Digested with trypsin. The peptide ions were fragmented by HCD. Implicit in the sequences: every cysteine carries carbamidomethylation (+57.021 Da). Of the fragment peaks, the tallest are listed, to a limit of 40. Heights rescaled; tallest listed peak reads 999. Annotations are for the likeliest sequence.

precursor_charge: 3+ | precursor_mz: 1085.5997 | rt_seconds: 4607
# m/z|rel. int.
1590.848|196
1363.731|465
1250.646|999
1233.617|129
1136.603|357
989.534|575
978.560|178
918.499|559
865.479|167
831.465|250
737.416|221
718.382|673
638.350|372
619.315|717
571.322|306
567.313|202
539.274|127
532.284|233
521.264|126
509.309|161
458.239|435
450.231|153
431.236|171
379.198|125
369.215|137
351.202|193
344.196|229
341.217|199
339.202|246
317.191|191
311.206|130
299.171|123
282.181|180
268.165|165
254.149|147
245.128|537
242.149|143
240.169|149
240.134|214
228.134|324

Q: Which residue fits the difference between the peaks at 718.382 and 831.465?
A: Spacing 113.083 -> leucine or isoleucine (L/I), residue mass 113.084.

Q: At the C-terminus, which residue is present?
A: Arginine (R).

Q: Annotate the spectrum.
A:
ion	m/z
int(VQ)	228.134
int(QL)	242.149
int(PF)	245.128
int(GPI)	268.165
int(PIA)	282.181
int(AVQ)	299.171
y3	317.191
int(GPIA)	339.202
int(VQL)	341.217
int(PFV)	344.196
y4	431.236
int(PFVN)	458.239
y5	532.284
b6	567.313
int(PFVNL)	571.322
y6	619.315
b7	638.350
y7	718.382
b8	737.416
y8	831.465
b9	865.479
y9	918.499
b10	978.560
y10	989.534
y11	1136.603
y12-NH3	1233.617
y12	1250.646
y13	1363.731
y15	1590.848

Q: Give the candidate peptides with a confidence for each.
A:
  VEGPIAAVQLLETPFVNLINFASLVSTNAAR 99%